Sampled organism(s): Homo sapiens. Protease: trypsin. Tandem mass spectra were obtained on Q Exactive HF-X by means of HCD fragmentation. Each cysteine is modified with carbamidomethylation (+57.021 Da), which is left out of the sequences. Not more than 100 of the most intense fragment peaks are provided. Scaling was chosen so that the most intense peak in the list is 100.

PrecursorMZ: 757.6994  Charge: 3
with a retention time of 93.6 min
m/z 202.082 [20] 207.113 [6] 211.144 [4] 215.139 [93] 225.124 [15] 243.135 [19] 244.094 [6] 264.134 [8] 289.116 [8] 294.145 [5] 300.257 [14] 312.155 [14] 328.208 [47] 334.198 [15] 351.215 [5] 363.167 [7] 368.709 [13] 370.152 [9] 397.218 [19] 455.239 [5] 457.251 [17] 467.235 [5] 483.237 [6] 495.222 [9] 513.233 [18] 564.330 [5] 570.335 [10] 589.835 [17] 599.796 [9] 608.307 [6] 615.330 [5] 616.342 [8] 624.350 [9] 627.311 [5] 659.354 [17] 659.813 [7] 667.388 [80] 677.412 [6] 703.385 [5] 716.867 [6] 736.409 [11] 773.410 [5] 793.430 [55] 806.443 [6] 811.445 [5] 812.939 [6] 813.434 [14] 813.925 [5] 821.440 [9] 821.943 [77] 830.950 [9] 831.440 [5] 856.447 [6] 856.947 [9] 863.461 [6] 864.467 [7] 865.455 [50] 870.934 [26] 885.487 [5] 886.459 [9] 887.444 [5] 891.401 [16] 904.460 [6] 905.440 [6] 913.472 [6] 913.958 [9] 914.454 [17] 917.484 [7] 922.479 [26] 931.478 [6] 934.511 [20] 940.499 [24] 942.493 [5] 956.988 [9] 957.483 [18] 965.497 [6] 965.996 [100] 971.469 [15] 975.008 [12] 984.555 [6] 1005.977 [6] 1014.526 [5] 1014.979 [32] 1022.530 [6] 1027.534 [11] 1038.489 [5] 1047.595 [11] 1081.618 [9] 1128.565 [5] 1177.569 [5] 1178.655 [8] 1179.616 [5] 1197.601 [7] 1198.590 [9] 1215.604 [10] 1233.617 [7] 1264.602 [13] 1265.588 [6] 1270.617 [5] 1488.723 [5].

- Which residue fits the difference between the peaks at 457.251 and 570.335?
  Peak-to-peak difference 113.084; matches leucine or isoleucine (L/I), residue mass 113.084.

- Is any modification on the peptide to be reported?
  Yes, namely a heavy SILAC label on R8, phosphorylation on S14 and a heavy SILAC label on R19.

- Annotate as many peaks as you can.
  internal SN 202.082; internal PL 211.144; a2 215.139; b2-H2O 225.124; b2 243.135; internal EN 244.094; internal SNS 289.116; b3-H2O 312.155; y2 328.208; y5^2 334.198; y6-H3PO4^2 368.709; y7-H3PO4^2 397.218; y3 457.251; b5-H2O 513.233; y4 570.335; b11-H2O^2 608.307; y5 667.388; internal PLR(+6.02)ENS 703.385; y12-H3PO4^2 716.867; y6-H3PO4 736.409; y13-H3PO4^2 773.410; y7-H3PO4 793.430; y14-H3PO4^2 821.943; y15-H3PO4^2 865.455; y14^2 870.934; b8-H2O 885.487; y7 891.401; y15-H2O^2 905.440; y15^2 914.454; y16-H3PO4^2 922.479; y8-H3PO4 940.499; y17-H3PO4^2 965.996; y16^2 971.469; y17-H2O^2 1005.977; b9-H2O 1014.526; y17^2 1014.979; y18-H3PO4^2 1022.530; y9-H3PO4 1027.534; y8 1038.489; b10-H2O 1128.565; b11-H2O 1215.604; b11 1233.617; y11-H3PO4 1270.617

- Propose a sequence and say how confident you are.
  {"ELSNSPLR(+6.02)ENSFGS(+79.97)PLEFR(+6.02)": "secure"}

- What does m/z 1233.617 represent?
  The signal at m/z 1233.617 corresponds to b11, namely the first 11 residues (ELSNSPLRENS), charge 1+.

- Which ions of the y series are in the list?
  y2, y3, y4, y5, y7, y8, y14, y15, y16 and y17.

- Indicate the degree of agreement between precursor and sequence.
  Computed m/z 757.6997, giving -0.3 ppm error.

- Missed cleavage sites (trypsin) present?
  No missed cleavages.